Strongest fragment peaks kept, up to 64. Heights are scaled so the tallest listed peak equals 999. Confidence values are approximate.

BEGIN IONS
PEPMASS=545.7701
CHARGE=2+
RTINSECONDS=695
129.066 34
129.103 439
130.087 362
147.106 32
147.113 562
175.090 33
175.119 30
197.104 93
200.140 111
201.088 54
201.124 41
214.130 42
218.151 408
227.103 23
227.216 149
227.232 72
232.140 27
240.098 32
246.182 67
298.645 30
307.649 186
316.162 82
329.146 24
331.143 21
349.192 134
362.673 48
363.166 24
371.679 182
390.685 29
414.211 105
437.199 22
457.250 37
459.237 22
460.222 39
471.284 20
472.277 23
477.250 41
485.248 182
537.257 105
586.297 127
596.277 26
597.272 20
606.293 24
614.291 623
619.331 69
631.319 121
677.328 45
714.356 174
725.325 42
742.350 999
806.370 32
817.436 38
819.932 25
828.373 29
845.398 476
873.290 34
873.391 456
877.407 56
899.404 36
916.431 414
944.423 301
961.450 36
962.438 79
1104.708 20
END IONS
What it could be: {"GRAEAEQMAK": "confident, 99%"}
PTMs: none
Molecular formula: C43H75N15O16S
Error: +1.8 ppm
Bond coverage: 8 of 9
Interpreted peaks: 147.113 is y1, 218.151 is y2, 349.192 is y3, 477.250 is y4, 606.293 is y5, 677.328 is y6, 806.370 is y7, 877.407 is y8, 214.130 is b2, 414.211 is b4, 485.248 is b5, 614.291 is b6, 307.649 is b6++, 742.350 is b7, 371.679 is b7++, 873.391 is b8, 437.199 is b8++, 944.423 is b9, 129.103 is y1-H2O, 130.087 is y1-NH3, 200.140 is y2-H2O, 201.124 is y2-NH3, 459.237 is y4-H2O, 460.222 is y4-NH3, 197.104 is b2-NH3, 596.277 is b6-H2O, 298.645 is b6-H2O++, 725.325 is b7-NH3, 362.673 is b7-H2O++, 363.166 is b7-NH3++, 457.250 is a5, 586.297 is a6, 714.356 is a7, 845.398 is a8, 916.431 is a9, 537.257 is precursor-NH3++, 201.088 is internal AE, 329.146 is internal AEQ, 331.143 is internal QMA

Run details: Taxonomy: Danio rerio. Digested with trypsin. Precursor fragmentation: HCD.